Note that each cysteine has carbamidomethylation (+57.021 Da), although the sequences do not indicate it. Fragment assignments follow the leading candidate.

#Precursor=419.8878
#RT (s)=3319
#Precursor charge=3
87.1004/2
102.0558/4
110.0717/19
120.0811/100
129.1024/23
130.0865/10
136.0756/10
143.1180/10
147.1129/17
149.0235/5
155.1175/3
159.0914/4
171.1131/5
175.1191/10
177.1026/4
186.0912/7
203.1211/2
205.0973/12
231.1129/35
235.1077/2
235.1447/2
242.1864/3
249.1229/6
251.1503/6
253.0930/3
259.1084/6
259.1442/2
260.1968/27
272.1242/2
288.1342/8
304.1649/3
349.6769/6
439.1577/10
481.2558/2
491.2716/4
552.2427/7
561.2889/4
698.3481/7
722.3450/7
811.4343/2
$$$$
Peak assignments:
m/z 147.1129: y1 +K
m/z 260.1968: y2 +L
m/z 561.2889: y5 +N(+0.98)AD
m/z 698.3481: y6 +H
m/z 349.6769: y6^2+
m/z 811.4343: y7 +L
m/z 491.2716: y9^2+ +GL
m/z 129.1024: y1-H2O
m/z 130.0865: y1-NH3
m/z 242.1864: y2-H2O
m/z 259.1084: b2-H2O
m/z 102.0558: a1
m/z 249.1229: a2
m/z 143.1180: int GL-CO
m/z 171.1131: int GL
m/z 177.1026: int FG-CO
m/z 205.0973: int FG
m/z 251.1503: int LH
m/z 253.0930: int HN(+0.98)
m/z 439.1577: int HN(+0.98)AD
m/z 110.0717: imm H
m/z 120.0811: imm F
Likeliest peptide: EFGLLHN(+0.98)ADLK [0.95]
Mods: deamidation on N7; Molecular formula: C57H88N14O18; Protein: Cyclic nucleotide-binding domain protein (MXAN_6248, Q1CYZ6); Location: 304-314; Species: Myxococcus xanthus; Observed mass: 1256.642 Da

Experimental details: The analysed material came from Myxococcus xanthus DK 1622. Cells lysed in 2% SLS at 95 °C, reduced (TCEP), alkylated (iodoacetamide), acetone precipitated, trypsin digested, C18 desalted; nanoLC C18 120 min gradient on Q Exactive Plus, data-dependent MS/MS, label-free quantification (iBAQ). Recorded for this sample: strain: DK1622 derivative. Digestion enzyme: trypsin.